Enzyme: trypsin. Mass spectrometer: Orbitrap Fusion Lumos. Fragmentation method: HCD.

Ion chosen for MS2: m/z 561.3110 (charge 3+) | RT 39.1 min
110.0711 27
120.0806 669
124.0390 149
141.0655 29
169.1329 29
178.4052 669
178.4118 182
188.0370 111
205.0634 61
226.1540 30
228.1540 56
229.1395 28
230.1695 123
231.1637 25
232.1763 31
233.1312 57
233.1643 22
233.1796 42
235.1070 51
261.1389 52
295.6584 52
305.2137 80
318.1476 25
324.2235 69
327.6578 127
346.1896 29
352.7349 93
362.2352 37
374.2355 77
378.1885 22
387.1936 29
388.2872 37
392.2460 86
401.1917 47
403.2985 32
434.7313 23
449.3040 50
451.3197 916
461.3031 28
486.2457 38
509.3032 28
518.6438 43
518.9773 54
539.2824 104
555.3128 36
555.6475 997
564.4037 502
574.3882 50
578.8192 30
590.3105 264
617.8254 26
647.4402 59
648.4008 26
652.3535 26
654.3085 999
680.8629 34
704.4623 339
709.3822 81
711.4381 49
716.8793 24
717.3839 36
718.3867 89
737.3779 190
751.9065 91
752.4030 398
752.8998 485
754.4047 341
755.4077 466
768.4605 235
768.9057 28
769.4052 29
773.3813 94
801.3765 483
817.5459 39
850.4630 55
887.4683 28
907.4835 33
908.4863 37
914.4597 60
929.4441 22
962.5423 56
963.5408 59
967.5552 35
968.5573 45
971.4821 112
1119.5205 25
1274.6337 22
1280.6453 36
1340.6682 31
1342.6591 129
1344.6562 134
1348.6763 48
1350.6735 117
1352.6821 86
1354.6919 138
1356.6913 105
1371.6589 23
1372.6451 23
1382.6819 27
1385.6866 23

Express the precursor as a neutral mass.
Result 1680.911 Da; calc: (m/z − 1.00728) × 3.

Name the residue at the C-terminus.
It is lysine (K).

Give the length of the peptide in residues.
9 residues.

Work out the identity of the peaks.
y1 (451.3197); y2 (564.4037); y3 (711.4381); y4 (768.4605); b1 (392.2460); b2 (539.2824); b3 (654.3085); b4 (801.3765); b5 (914.4597); b6 (971.4821); y3-64 (647.4402); y4-64 (704.4623); y5-64 (817.5459); b3-64 (590.3105); b4-64 (737.3779); b5-64 (850.4630); b6-64 (907.4835); a4 (773.3813); int. IGM(+15.99) (318.1476); imm. F (120.0806); whole tag (305.2137); b6-64 isotope (908.4863)

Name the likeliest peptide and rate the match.
(+304.21)-SM(+15.99)DFIGM(+15.99)IK(+304.21)
Confidence: 99%

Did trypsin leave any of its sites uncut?
The peptide contains none.